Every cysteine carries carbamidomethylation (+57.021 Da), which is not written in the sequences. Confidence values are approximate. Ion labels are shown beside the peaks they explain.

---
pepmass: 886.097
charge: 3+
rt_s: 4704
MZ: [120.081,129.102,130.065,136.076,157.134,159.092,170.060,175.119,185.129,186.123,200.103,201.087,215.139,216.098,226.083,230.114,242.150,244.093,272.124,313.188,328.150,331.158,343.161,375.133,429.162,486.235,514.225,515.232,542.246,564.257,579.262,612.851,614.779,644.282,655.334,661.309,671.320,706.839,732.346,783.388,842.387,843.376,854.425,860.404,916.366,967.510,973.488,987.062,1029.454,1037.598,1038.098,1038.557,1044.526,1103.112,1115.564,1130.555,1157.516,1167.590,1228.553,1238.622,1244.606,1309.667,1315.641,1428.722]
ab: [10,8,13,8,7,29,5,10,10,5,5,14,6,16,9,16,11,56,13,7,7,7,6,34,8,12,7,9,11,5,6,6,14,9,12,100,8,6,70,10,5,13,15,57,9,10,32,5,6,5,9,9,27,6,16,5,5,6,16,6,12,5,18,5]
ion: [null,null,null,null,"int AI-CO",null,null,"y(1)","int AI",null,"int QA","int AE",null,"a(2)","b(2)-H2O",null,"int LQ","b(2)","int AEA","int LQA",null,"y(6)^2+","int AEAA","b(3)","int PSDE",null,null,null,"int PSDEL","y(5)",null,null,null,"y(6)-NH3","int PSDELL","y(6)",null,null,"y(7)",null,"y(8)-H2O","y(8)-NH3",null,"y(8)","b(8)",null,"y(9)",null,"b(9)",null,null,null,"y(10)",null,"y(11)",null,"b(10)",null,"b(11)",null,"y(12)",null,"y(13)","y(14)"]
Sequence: NEMPSDELLQAIAEAAIQAPSGMNR, probability 99%
Molecular formula: C110H182N32O40S2
Monoisotopic mass: 2655.2633 Da
Matched intensity: 71%
Bond coverage: 16 of 24
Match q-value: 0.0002
Neutral mass: 2655.269 Da

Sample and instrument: Digestion: trypsin. Mass spectrometer: Orbitrap Exploris 480. Fragmentation method: HCD.